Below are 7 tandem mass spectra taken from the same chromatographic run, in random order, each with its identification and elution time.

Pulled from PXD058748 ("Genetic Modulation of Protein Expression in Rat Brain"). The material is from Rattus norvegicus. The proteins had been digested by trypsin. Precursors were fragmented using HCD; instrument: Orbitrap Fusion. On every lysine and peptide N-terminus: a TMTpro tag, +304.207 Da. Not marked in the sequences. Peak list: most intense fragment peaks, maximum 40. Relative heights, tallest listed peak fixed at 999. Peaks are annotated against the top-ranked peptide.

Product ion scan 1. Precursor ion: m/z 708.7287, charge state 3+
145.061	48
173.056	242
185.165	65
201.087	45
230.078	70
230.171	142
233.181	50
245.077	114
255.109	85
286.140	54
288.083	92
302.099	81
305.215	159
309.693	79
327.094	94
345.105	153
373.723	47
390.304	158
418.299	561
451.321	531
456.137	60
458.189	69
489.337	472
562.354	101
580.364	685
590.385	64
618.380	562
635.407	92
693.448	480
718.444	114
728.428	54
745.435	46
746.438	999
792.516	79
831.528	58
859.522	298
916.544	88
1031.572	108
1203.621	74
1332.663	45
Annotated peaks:
451.321	y1
580.364	y2
693.448	y3
792.516	y4
418.299	b1
489.337	b2
618.380	b3
746.438	b4
859.522	b5
916.544	b6
1031.572	b7
1203.621	b9
1332.663	b10
562.354	y2-18
728.428	b4-18
390.304	a1
590.385	a3
718.444	a4
831.528	a5
145.061	internal GD-28
173.056	internal GD
201.087	internal AE
230.078	internal GDG
245.077	internal DE
286.140	internal LGD
288.083	internal DGD
302.099	internal GDE
345.105	internal GDGD
305.215	whole tag
Leading candidate: IAEQLGDGDEVIEK (prob. 99%)
Eluted at 100.4 min

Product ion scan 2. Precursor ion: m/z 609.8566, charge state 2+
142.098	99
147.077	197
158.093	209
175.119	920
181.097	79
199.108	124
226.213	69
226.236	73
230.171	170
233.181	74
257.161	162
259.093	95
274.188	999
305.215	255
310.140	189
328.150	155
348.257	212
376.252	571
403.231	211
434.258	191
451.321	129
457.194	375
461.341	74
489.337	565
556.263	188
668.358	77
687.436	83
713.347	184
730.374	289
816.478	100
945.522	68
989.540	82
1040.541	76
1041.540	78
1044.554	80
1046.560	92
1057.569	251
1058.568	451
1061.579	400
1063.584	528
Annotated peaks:
175.119	y1
274.188	y2
403.231	y3
730.374	y6
376.252	b1
489.337	b2
687.436	b4
816.478	b5
945.522	b6
158.093	y1-17
257.161	y2-17
713.347	y6-17
348.257	a1
461.341	a2
181.097	internal PT-18
199.108	internal PT
259.093	internal EE
310.140	internal PTE-18
328.150	internal PTE
457.194	internal PTEE
556.263	internal PTEEV
305.215	whole tag
Leading candidate: ALPTEEVR (prob. 99%)
Eluted at 66.2 min

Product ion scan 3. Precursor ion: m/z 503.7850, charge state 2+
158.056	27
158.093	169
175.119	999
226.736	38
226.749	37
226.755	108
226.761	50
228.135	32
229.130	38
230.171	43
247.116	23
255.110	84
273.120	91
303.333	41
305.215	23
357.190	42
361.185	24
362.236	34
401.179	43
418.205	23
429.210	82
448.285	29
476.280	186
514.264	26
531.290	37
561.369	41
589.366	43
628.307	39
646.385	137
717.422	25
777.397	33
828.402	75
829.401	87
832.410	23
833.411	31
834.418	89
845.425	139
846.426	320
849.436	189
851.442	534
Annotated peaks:
175.119	y1
361.185	y3
418.205	y4
531.290	y5
362.236	b1
476.280	b2
589.366	b3
646.385	b4
717.422	b5
158.093	y1-17
273.120	y2-17
401.179	y4-17
514.264	y5-17
628.307	y6-17
448.285	a2
561.369	a3
228.135	internal NL
305.215	whole tag
Leading candidate: GNLGADR (prob. 98%)
Eluted at 25.9 min

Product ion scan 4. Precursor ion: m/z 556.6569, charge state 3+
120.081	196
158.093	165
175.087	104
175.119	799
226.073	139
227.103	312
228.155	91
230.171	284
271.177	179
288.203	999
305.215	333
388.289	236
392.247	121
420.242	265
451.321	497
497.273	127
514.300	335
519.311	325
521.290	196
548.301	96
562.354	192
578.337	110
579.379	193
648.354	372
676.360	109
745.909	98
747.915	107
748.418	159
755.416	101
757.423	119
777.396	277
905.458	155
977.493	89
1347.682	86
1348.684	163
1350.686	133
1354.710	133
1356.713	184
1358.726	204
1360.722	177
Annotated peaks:
451.321	y1
579.379	y2
420.242	b1
519.311	b2
648.354	b3
777.396	b4
905.458	b6
562.354	y2-17
392.247	a1
305.215	whole tag
Leading candidate: DVEEAGALQK (prob. 99%)
Eluted at 79.3 min

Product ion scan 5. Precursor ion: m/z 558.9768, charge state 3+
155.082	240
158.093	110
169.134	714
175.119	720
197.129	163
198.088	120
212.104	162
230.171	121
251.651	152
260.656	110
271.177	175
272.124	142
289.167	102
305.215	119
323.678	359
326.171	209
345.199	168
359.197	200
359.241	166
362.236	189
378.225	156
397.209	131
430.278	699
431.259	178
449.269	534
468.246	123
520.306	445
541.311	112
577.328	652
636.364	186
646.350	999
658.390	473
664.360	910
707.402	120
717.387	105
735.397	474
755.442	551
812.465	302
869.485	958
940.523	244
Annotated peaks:
175.119	y1
359.241	y3
430.278	y4
658.390	y6
755.442	y7
378.225	y7^2
812.465	y8
869.485	y9
940.523	y10
362.236	b1
449.269	b2
520.306	b3
577.328	b4
664.360	b5
735.397	b6
158.093	y1-17
271.177	y2-17
541.311	y5-18
431.259	b2-18
646.350	b5-18
717.387	b6-18
636.364	a5
707.402	a6
155.082	internal GP
169.134	internal PV-28
197.129	internal PV
212.104	internal GGP
272.124	internal EAA
326.171	internal PVE
397.209	internal PVEA
468.246	internal PVEAA
305.215	whole tag
Leading candidate: GSAGSAAGGPVEAAIR (prob. 99%)
Eluted at 70.1 min

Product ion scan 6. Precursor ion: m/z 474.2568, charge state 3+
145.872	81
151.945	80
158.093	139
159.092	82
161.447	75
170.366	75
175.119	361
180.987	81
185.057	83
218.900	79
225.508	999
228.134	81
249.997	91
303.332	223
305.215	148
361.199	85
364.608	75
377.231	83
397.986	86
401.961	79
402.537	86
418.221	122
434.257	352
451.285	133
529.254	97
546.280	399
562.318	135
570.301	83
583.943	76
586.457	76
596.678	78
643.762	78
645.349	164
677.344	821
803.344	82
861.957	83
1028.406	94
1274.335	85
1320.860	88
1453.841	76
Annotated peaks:
175.119	y1
361.199	y2
418.221	y3
546.280	y4
645.349	y5
434.257	b1
562.318	b2
677.344	b3
158.093	y1-17
529.254	y4-17
228.134	internal VQ
159.092	imm. W
305.215	whole tag
Leading candidate: EQDVVQGWR (prob. 99%)
Eluted at 73.4 min

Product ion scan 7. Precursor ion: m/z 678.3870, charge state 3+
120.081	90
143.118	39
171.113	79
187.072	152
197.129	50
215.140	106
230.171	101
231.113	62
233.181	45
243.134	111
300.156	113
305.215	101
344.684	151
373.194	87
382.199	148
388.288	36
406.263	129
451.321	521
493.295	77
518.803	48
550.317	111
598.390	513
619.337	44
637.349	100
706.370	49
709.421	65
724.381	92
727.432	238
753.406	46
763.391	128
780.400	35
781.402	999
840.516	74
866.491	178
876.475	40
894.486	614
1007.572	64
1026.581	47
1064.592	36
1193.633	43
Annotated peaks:
451.321	y1
598.390	y2
727.432	y3
840.516	y4
1026.581	y6
406.263	b1
493.295	b2
550.317	b3
637.349	b4
724.381	b5
781.402	b6
894.486	b7
1007.572	b8
1064.592	b9
1193.633	b10
709.421	y3-18
619.337	b4-18
706.370	b5-18
763.391	b6-18
876.475	b7-18
753.406	a6
866.491	a7
143.118	internal GL-28
171.113	internal GL
187.072	internal GE
215.140	internal EL-28
243.134	internal EL
300.156	internal LGE
120.081	imm. F
305.215	whole tag
Leading candidate: TSGSSGLLGELEFK (prob. 99%)
Eluted at 106.3 min